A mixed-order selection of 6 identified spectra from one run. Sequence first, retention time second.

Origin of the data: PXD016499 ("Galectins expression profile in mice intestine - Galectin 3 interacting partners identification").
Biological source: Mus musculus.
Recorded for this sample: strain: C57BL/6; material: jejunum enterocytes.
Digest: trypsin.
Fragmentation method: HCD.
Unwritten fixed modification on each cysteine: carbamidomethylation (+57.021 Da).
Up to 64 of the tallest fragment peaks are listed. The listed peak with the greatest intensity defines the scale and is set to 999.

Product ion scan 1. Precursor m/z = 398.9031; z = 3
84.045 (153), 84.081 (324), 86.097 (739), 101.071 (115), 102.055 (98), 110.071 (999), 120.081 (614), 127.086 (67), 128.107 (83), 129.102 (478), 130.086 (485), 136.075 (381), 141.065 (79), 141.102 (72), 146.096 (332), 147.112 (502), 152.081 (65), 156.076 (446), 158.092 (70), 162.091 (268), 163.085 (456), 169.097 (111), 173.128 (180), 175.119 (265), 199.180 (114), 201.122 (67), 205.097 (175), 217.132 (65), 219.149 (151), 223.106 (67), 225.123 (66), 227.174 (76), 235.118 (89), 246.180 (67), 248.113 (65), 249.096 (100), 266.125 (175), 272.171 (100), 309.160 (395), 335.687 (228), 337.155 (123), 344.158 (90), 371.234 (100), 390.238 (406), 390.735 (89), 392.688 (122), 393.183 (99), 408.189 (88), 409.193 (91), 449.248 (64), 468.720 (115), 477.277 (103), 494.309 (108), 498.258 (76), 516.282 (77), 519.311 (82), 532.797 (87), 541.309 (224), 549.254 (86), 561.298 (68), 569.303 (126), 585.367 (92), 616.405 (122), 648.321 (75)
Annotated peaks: 175.119 y1 | 272.171 y2 | 371.234 y3 | 477.277 y8²⁺ | 541.309 y9²⁺ | 158.092 y1-NH3 | 569.303 y5-H2O | 532.797 y9-NH3²⁺ | 225.123 b2-NH3 | 84.045 E-H2O immonium | 86.097 L/I immonium | 101.071 Q immonium | 102.055 E immonium
Proposed peptide: LQRPLSEVPR
Confidence: 99%
Eluted at 35.4 min

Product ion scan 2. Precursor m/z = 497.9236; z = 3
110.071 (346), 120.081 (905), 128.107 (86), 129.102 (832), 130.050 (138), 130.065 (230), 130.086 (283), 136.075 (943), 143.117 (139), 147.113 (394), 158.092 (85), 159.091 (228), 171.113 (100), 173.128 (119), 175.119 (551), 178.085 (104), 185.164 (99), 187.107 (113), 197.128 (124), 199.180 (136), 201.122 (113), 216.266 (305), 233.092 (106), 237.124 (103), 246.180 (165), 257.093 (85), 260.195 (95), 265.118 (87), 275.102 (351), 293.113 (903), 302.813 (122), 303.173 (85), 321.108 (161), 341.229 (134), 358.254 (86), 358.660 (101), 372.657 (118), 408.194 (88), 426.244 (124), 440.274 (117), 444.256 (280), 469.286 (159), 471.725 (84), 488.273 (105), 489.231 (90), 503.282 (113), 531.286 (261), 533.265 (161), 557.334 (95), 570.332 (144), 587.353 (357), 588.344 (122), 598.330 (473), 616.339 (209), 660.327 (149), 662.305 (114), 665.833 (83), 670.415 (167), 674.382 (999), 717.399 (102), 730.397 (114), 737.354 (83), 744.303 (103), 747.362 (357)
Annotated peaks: 175.119 y1 | 531.286 y4 | 660.327 y5 | 747.362 y6 | 341.229 b3 | 469.286 b4 | 598.330 b5 | 158.092 y1-NH3 | 570.332 a5 | 120.081 F immonium
Proposed peptide: RALQEFSELNER
Confidence: 99%
Eluted at 46.0 min

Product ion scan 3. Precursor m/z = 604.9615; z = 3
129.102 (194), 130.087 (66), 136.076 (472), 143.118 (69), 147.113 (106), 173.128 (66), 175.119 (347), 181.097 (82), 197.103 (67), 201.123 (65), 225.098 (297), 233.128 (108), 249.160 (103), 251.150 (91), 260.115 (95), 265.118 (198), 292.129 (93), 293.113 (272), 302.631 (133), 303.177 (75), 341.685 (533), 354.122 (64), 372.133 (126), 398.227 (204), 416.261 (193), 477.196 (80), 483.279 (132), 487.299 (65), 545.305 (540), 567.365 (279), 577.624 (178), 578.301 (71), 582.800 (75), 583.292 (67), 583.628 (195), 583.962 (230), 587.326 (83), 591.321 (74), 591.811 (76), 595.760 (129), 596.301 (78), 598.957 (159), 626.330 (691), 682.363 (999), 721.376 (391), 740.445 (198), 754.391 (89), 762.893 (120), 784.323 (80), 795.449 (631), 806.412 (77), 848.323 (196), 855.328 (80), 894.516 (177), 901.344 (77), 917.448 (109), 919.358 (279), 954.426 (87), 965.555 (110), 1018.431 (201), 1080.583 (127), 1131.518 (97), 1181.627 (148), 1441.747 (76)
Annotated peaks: 175.119 y1 | 303.177 y2 | 416.261 y3 | 545.305 y4 | 682.363 y5 | 341.685 y5²⁺ | 795.449 y6 | 398.227 y6²⁺ | 894.516 y7 | 965.555 y8 | 483.279 y8²⁺ | 1080.583 y9 | 1181.627 y10 | 591.321 y10²⁺ | 1441.747 y12 | 721.376 y12²⁺ | 225.098 b2 | 372.133 b3 | 848.323 b7 | 919.358 b8 | 1018.431 b9 | 1131.518 b10 | 582.800 y10-NH3²⁺ | 354.122 b3-H2O | 784.323 b7-CH4SO | 901.344 b8-H2O | 954.426 b9-CH4SO | 197.103 a2 | 583.628 p-CH4SO³⁺ | 598.957 p-H2O³⁺ | 251.150 internal LH | 265.118 internal YT | 477.196 internal PYTD | 136.076 Y immonium | 583.962 p-CH4SO³⁺ 13C
Proposed peptide: HSM[Oxidation]PYTDAVLHEIQR
Confidence: 99%
Eluted at 52.6 min

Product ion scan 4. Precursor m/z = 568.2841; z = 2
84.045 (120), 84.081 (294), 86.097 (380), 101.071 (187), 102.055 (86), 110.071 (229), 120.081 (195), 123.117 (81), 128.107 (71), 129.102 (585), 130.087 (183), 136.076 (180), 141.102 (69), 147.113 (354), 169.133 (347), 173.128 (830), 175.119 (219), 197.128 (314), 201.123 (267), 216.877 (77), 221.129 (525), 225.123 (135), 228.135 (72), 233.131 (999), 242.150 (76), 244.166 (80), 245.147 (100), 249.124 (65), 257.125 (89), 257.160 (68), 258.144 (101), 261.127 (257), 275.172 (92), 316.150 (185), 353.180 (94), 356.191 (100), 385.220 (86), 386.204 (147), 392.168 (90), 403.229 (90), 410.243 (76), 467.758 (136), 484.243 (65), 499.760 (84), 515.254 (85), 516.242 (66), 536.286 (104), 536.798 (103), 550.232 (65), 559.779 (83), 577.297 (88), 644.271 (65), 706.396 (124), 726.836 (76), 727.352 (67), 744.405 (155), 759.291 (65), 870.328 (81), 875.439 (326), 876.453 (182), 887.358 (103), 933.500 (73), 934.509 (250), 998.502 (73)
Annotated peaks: 147.113 y1 | 275.172 y2 | 403.229 y3 | 744.405 y6 | 875.439 y7 | 261.127 b2 | 392.168 b3 | 129.102 y1-H2O | 130.087 y1-NH3 | 257.160 y2-H2O | 258.144 y2-NH3 | 385.220 y3-H2O | 386.204 y3-NH3 | 197.128 b2-CH4SO | 233.131 a2 | 536.286 p-CH4SO²⁺ | 356.191 internal NIQ | 84.045 Q-NH3 immonium | 84.081 K-NH3 immonium | 86.097 L/I immonium | 101.071 Q immonium
Proposed peptide: M[Oxidation]IMNNIQQK
Confidence: 99%
Eluted at 30.2 min

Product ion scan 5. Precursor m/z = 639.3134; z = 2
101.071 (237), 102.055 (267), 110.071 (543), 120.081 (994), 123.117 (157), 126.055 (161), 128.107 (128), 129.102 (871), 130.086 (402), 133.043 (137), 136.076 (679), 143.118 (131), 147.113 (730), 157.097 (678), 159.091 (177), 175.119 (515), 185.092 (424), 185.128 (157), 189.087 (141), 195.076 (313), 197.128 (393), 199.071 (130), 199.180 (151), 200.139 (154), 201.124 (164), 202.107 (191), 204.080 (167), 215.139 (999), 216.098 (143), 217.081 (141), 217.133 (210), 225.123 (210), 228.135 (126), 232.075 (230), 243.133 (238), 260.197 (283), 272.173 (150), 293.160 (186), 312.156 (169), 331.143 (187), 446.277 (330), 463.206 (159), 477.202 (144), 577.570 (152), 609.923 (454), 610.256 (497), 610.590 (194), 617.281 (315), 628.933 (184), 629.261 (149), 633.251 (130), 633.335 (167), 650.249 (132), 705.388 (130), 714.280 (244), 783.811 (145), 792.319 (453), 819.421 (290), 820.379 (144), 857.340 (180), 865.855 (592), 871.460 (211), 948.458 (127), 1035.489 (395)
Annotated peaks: 147.113 y1 | 260.197 y2 | 446.277 y3 | 819.421 y6 | 948.458 y7 | 1035.489 y8 | 243.133 b2 | 129.102 y1-H2O | 130.086 y1-NH3 | 225.123 b2-H2O | 312.156 b3-H2O | 102.055 a1 | 215.139 a2 | 133.043 C(cam) immonium | 159.091 W immonium
Proposed peptide: ELSENCVWLK
Confidence: 99%
Eluted at 64.9 min

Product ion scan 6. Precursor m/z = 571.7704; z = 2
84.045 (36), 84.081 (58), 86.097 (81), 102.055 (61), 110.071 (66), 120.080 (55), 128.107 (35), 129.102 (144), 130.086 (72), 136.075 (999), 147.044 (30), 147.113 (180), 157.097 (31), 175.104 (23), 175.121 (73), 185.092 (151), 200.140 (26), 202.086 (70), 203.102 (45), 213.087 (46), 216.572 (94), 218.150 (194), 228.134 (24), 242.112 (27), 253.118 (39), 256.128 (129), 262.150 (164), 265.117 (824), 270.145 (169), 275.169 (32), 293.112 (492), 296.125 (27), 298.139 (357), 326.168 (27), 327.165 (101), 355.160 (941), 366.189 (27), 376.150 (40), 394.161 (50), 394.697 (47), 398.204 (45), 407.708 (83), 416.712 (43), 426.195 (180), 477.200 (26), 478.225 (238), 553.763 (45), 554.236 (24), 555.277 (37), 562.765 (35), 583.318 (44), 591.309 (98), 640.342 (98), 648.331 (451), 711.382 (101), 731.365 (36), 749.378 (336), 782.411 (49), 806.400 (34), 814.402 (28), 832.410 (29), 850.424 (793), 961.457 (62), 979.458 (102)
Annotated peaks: 175.121 y1 | 262.150 y2 | 478.225 y4 | 591.309 y5 | 648.331 y6 | 749.378 y7 | 850.424 y8 | 979.458 y9 | 293.112 b2 | 394.161 b3 | 731.365 y7-H2O | 366.189 y7-H2O²⁺ | 832.410 y8-H2O | 416.712 y8-H2O²⁺ | 961.457 y9-H2O | 376.150 b3-H2O | 477.200 b4-H2O | 265.117 a2 | 562.765 p-H2O²⁺ | 185.092 internal TT-H2O | 203.102 internal TT | 84.045 E-H2O immonium | 86.097 L/I immonium | 102.055 E immonium | 136.075 Y immonium
Proposed peptide: YETTGLSESR
Confidence: 99%
Eluted at 30.8 min